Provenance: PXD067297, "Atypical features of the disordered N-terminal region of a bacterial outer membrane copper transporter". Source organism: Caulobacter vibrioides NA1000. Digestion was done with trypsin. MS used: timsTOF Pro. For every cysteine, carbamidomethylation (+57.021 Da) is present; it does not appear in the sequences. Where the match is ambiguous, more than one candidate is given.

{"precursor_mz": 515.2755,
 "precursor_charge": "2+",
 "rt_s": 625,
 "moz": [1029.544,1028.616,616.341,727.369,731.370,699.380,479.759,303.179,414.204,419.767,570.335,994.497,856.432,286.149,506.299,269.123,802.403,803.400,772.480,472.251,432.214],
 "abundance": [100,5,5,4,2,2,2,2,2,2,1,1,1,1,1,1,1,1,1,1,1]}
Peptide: ARADALEQR
Conf.: fairly confident, 90%
Alternative assignments: nothing close
Modified residues: none
Calculated monoisotopic mass: 1028.5363 Da
Precursor error: +0.1 ppm
Bond coverage: 6 of 8
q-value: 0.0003
Fragment matches: 1029.54 = precursor, 616.34 = y5, 727.37 = b7, 731.37 = y6, 699.38 = a7, 479.76 = y8^2, 303.18 = y2, 414.20 = b4, 286.15 = y2-17, 802.40 = y7, 803.40 = y7+i, 432.21 = y3